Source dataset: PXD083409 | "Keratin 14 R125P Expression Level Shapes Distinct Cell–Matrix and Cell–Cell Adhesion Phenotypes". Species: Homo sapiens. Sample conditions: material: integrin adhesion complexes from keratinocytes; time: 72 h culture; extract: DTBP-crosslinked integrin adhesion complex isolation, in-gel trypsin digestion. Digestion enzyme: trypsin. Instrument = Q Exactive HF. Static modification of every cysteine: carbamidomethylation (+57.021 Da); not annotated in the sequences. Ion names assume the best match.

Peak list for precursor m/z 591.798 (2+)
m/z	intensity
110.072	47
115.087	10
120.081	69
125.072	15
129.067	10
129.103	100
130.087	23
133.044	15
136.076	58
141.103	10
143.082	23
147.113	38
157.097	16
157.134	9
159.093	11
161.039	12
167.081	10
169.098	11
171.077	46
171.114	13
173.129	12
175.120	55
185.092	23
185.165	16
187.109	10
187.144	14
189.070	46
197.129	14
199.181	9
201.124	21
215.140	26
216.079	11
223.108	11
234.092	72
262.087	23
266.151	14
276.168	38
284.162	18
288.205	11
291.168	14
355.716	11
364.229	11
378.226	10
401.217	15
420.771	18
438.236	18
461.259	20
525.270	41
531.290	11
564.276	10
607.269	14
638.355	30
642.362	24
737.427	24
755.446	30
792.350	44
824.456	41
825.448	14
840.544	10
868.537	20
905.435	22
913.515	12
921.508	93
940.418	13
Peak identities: 120.081 (Imm-F), 129.103 (y1-H2O+), 130.087 (y1-NH3+), 133.044 (a1+), 147.113 (y1+), 234.092 (a2+), 262.087 (b2+), 266.151 (int(PSV-H2O)), 284.162 (int(PSV)), 291.168 (y3+), 438.236 (y4+), 461.259 (y9++), 525.270 (y5+), 638.355 (y6+), 737.427 (y7+), 824.456 (y8+), 921.508 (y9+)
Call: CTPSVISFGSK
Confidence: 99%
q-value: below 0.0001; Source protein: Heat shock protein 105 kDa (HSPH1, Q92598); Measured neutral mass: 1181.581 Da